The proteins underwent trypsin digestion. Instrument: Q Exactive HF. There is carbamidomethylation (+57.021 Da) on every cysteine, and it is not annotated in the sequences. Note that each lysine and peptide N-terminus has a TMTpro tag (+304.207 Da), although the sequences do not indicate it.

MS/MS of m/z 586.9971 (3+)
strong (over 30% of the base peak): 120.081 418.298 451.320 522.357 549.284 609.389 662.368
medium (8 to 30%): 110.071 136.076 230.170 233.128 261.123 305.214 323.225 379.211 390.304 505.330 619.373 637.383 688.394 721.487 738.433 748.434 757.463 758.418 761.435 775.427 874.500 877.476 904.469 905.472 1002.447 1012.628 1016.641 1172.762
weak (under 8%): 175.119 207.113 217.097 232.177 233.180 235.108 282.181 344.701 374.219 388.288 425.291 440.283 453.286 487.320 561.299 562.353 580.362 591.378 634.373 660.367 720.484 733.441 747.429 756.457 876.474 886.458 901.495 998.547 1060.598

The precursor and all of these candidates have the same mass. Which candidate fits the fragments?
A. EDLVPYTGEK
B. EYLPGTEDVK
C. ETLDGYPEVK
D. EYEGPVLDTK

EDLVPYTGEK (A). Series b and y, matched ions: 9 for A, 1 for B, 1 for C and 2 for D.

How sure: 99%
Peak assignments: y1 (451.320), y2 (580.362), y3 (637.383), y4 (738.433), y5 (901.495), y6 (998.547), b2 (549.284), b3 (662.368), b4 (761.435), y2-H2O (562.353), y3-H2O (619.373), a3 (634.373), a4 (733.441), Y immonium (136.076), intact tag (305.214)